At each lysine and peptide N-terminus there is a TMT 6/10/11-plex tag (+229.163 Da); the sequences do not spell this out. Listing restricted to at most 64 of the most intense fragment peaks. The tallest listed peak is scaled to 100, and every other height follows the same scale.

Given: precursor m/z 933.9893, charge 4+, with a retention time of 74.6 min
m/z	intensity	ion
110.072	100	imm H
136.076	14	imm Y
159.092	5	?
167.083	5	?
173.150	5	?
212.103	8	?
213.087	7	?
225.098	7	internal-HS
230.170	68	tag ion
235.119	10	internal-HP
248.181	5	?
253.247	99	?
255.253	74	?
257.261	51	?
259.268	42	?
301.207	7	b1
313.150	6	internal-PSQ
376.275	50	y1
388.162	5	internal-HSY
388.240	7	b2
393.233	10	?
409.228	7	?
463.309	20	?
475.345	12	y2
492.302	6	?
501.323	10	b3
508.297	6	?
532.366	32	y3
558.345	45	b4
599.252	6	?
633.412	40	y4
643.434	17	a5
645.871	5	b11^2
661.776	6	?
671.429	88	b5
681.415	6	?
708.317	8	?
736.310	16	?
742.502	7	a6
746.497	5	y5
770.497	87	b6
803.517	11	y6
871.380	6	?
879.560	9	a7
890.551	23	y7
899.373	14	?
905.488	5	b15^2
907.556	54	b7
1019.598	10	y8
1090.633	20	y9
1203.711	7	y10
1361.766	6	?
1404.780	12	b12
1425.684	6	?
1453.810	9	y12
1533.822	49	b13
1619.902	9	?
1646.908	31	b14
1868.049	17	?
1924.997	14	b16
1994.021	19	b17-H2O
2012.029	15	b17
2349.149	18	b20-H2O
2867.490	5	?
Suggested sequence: ASLGLVHPSQANELYDSMHSYLAESGITGVK (very high)
Elemental formula: C159[13C]8H264N40[15N]2O52S | Monoisotopic mass: 3731.9235 Da | Precursor error: +1.2 ppm | Backbone bonds with an ion: 25 of 30 | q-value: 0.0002 | Neutral mass: 3731.928 Da

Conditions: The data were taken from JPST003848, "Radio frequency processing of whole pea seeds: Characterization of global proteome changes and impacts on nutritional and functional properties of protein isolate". Source organism: Lathyrus oleraceus subsp. oleraceus. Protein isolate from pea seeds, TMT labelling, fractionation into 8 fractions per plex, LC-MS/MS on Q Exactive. The sample: material: seed protein isolate. Proteins were digested with trypsin. For these measurements the instrument was Q Exactive.